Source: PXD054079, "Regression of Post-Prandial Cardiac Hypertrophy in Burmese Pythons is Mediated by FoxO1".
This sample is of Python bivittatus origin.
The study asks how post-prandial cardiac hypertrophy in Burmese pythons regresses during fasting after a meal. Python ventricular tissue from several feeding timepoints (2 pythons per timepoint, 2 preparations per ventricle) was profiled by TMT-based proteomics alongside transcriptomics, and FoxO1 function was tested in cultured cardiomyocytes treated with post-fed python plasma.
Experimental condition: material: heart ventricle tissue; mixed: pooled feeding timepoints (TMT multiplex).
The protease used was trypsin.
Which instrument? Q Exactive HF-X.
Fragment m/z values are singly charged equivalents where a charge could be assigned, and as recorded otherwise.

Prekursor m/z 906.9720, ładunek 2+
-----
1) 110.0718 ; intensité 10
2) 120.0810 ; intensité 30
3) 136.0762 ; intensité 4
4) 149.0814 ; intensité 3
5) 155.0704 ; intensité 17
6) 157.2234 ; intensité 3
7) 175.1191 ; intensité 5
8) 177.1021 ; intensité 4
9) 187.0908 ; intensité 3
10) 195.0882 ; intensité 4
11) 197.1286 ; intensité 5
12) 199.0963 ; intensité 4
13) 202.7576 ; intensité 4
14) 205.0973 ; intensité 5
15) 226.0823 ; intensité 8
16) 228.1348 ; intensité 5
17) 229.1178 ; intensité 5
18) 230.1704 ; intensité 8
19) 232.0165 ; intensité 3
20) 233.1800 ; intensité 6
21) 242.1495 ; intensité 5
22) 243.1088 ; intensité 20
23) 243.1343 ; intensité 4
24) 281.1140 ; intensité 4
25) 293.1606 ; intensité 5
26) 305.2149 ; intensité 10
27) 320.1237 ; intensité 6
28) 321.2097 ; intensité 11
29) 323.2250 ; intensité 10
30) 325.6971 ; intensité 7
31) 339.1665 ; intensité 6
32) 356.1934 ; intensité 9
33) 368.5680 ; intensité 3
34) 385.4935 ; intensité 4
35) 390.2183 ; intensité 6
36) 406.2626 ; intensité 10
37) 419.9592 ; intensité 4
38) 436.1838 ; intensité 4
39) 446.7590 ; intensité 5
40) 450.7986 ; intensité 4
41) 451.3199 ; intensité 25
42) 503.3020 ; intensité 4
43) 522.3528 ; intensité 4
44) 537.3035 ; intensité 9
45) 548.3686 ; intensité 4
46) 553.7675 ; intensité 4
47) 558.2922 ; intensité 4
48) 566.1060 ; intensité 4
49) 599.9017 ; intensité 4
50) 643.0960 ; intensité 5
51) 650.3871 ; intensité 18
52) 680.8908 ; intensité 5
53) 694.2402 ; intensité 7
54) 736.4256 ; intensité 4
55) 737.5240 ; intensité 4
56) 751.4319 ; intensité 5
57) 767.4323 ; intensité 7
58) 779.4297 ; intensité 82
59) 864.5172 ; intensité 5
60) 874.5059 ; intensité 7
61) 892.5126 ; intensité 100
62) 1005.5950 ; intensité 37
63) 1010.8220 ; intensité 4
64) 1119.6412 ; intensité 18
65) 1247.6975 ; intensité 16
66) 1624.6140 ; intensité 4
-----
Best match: (tmtpro)-TMLELINQLDGFD - 90% / (tmtpro)-TMLELLNQLDGFD - 5%
Explained intensity: 62% | Precursor neutral mass: 1811.929 Da | Order not fixed by the main ion series: L9-G11, F12-D13
Marked peaks (first sequence): 281.1140 (y2) | 406.2626 (b1) | 537.3035 (b2) | 650.3871 (b3) | 779.4297 (b4) | 892.5126 (b5) | 1005.5950 (b6) | 1119.6412 (b7) | 1247.6975 (b8) | 320.1237 (y3-H2O) | 874.5059 (b5-H2O) | 751.4319 (a4) | 864.5172 (a5) | 177.1021 (internal-GF-CO) | 205.0973 (internal-GF) | 228.1348 (internal-IN) | 229.1178 (internal-LD) | 242.1495 (internal-QL) | 243.1088 (internal-NQ) | 243.1343 (internal-LE) | 356.1934 (internal-INQ) | 120.0810 (immonium F) | 305.2149 (tag ion)